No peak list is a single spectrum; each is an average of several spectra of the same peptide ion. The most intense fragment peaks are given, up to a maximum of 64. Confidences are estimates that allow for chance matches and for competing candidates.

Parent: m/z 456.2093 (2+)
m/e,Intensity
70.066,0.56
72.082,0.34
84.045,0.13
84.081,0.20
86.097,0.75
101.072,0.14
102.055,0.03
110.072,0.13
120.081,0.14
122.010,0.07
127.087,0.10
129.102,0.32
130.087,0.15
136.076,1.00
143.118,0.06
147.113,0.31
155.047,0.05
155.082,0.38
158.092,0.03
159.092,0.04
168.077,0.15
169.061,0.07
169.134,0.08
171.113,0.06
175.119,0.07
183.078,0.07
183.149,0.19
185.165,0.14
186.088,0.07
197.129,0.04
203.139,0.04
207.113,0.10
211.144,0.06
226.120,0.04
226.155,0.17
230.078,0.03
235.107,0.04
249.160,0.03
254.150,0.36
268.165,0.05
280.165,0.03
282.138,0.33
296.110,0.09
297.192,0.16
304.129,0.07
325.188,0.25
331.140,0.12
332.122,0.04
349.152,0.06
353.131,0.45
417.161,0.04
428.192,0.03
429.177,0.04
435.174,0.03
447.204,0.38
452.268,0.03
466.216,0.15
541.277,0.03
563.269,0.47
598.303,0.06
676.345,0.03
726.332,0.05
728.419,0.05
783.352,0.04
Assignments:
- y1, 147.11
- y2, 296.11
- y3, 353.13
- y4, 466.22
- y5, 563.27
- y5 2+, 282.14
- y6, 726.33
- y7, 783.35
- b2, 186.09
- b3, 349.15
- y1-H2O, 129.10
- y1-NH3, 130.09
- b2-H2O, 168.08
- b2-NH3, 169.06
- b3-H2O, 331.14
- b3-NH3, 332.12
- b4-H2O, 428.19
- b4-NH3, 429.18
- b5-H2O, 541.28
- b6-H2O, 598.30
- a1, 101.07
- a2, 158.09
- prec-H2O 2+, 447.20
- int(IG-CO), 143.12
- int(IG), 171.11
- int(PI-CO), 183.15
- int(PI), 211.14
- int(PIG), 268.17
- int(PIGC[Methylthio]), 417.16
- immonium P, 70.07
- immonium Q-NH3, 84.05
- immonium K-NH3, 84.08
- immonium L/I, 86.10
- immonium Y, 136.08
Best candidate: QGYPIGC[Methylthio]K
How sure: 99%
Bonds covered: 7 of 7 | Order taken from the database: none

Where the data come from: Organism: Escherichia coli. Fragmentation was carried out by HCD.